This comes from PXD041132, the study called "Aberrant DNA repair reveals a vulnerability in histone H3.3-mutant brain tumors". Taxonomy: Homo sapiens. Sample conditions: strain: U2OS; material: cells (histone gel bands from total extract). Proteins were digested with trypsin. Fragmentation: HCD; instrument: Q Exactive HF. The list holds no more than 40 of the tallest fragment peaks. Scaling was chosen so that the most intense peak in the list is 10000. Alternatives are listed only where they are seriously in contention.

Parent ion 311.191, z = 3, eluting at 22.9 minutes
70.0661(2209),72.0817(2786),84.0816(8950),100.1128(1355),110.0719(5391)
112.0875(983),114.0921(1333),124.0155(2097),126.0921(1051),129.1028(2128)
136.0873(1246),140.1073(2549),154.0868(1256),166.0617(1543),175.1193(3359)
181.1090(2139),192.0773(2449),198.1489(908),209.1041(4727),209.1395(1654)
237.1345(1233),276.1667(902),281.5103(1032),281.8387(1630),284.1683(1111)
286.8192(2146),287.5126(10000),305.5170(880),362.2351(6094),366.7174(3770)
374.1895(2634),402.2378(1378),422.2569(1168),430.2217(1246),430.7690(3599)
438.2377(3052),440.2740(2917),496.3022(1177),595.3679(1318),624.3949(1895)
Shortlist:
1) AHVK[Propionyl]HRK 0.85
Chemical formula: C41H70N16O9
Share of listed intensity explained: 54%
Neutral mass: 930.551 Da
Peak assignments: 440.27 [y3]; 624.39 [y4]; 362.24 [y5++]; 430.77 [y6++]; 287.51 [y6+++]; 209.10 [b2]; 129.10 [y1-H2O]; 422.26 [y6-NH3++]; 181.11 [a2]; 305.52 [prec-NH3+++]; 72.08 [imm(V)]; 84.08 [imm(K-NH3)]; 110.07 [imm(H)]; 112.09 [imm(R-NH3)]